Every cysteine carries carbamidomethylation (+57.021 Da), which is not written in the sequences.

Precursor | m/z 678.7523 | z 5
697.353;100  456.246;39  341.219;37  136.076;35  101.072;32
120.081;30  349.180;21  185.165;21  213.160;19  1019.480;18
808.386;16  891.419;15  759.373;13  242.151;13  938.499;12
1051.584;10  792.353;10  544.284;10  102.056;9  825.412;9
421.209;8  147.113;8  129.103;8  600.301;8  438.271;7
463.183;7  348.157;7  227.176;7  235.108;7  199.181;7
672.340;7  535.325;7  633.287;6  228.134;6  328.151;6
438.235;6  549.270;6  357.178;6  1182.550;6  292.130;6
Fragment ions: 697.35 y7+, 456.25 y4+, 341.22 b3+, 136.08 imm Y, 101.07 imm Q, 120.08 imm F, 349.18 y7++, 185.17 a2+, 213.16 b2+, 808.39 y8-NH3+, 242.15 int(LQ), 938.50 y9+, 1051.58 y10+, 102.06 imm E, 825.41 y8+, 421.21 int(PPPE), 147.11 y1+, 129.10 y1-H2O+, 600.30 y6+, 438.27 b4+, 463.18 int(DFEA), 348.16 int(FEA), 227.18 int(IL), 235.11 int(YA), 199.18 int(IL-CO), 535.33 b5+, 228.13 int(VQ), 438.24 y4-H2O+, 549.27 int(PPPEQ), 357.18 int(AGLD), 292.13 int(QY)
Sequence: VLQPPPEQENVQYAGLDFEAILLQPGSPPDK 90%
Modifications: none
Precursor mass error: +1.8 ppm
Bond coverage: 11 of 30
Protein match: Acylamino-acid-releasing enzyme (APEH, P13798)
Location: 467-497
Species: Homo sapiens
Neutral mass: 3388.725 Da
Residues whose order the peaks leave open: V1-L2, P6-I21, G26-S27, P28-D30

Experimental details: Sampled organism(s): Homo sapiens. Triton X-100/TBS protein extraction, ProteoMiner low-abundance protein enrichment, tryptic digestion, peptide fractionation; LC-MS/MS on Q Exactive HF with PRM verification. Conditions of this sample: material: kidney tissue; method: LC-MS/MS, Q Exactive HF. Digested with trypsin. For these spectra the fragmentation method was HCD.